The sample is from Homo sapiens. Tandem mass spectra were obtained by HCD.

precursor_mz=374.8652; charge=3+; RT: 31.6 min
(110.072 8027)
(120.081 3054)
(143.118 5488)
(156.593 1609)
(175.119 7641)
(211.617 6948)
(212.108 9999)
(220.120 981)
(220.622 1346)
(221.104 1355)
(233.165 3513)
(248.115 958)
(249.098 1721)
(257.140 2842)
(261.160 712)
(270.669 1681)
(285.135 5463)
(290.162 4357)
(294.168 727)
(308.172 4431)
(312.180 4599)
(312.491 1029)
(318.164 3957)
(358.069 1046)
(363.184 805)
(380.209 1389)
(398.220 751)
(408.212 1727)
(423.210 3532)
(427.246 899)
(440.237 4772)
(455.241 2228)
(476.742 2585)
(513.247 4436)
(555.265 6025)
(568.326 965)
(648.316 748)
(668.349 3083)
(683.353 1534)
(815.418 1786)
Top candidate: GLHFIDQHR - 99%
Mods: none
Elemental formula: C50H75N17O13
Precursor error: +0.7 ppm
Explained intensity: 85%
Species: Homo sapiens
Precursor neutral mass: 1121.574 Da
Interpreted peaks:
110.072,imm H
120.081,imm F
143.118,a2
156.593,y2 2+
175.119,y1
212.108,y3-NH3 2+
220.622,y3 2+
233.165,internal-FI-CO
257.140,internal-HF-CO
261.160,internal-FI
285.135,internal-HF
290.162,b3-H2O
294.168,y2-H2O
308.172,b3
312.180,y2
318.164,y7 3+
398.220,internal-LHF
408.212,y6 2+
423.210,y3-NH3
427.246,a4
440.237,y3
455.241,b4
476.742,y7 2+
513.247,internal-HFID
555.265,y4
568.326,b5
668.349,y5
683.353,b6
815.418,y6